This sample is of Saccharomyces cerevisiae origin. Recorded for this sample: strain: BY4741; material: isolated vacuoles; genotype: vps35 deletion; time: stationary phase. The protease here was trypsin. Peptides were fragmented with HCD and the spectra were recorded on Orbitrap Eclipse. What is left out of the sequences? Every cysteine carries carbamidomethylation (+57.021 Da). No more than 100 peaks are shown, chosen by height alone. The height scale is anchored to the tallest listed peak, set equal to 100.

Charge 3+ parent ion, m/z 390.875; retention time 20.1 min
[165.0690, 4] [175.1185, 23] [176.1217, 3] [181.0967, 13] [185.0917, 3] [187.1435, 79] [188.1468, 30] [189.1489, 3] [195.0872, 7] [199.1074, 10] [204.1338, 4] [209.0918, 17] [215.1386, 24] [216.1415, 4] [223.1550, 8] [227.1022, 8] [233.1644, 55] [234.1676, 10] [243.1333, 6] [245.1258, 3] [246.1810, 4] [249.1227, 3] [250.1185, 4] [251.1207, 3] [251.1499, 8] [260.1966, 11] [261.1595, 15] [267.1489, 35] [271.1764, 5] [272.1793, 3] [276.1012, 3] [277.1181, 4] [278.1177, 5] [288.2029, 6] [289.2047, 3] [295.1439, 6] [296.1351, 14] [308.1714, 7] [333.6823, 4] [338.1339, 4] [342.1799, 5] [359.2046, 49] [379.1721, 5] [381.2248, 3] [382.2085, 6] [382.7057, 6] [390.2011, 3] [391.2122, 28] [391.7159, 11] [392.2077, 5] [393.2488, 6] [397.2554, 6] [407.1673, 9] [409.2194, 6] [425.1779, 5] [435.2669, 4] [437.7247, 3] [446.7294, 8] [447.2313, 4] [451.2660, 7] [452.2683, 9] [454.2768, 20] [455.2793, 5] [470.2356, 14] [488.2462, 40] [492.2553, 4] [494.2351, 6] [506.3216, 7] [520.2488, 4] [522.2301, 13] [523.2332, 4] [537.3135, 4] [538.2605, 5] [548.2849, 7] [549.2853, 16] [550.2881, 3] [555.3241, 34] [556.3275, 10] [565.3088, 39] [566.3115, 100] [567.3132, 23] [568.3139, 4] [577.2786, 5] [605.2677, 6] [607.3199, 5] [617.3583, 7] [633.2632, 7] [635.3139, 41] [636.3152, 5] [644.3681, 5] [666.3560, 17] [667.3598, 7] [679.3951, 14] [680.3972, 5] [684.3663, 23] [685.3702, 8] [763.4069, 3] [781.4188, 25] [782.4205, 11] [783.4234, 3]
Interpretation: FLEPETGHIK
Match probability: 99%
Calculated mass: 1169.6081 Da
Intensity explained: 32%
Bonds covered: 7 of 9
Taxon: Saccharomyces cerevisiae
Order not shown by the fragments: F1-L2, I9-K10
Matched peaks:
233.16  a2
234.17  a2+i
260.20  y2
261.16  b2
296.14  int(TGH)
308.17  int(GHI)
333.68  y6-H2O²⁺
382.21  y7-H2O²⁺
397.26  y3
409.22  int(TGHI)
425.18  int(ETGH)
446.73  y8-H2O²⁺
447.23  y8-H2O²⁺+i
454.28  y4
455.28  y4+i
522.23  int(PETGH)
523.23  int(PETGH)+i
537.31  y5-H2O
555.32  y5
556.33  y5+i
635.31  int(PETGHI)
636.32  int(PETGHI)+i
666.36  y6-H2O
667.36  y6-H2O+i
684.37  y6
685.37  y6+i
763.41  y7-H2O
781.42  y7
782.42  y7+i
783.42  y7+2i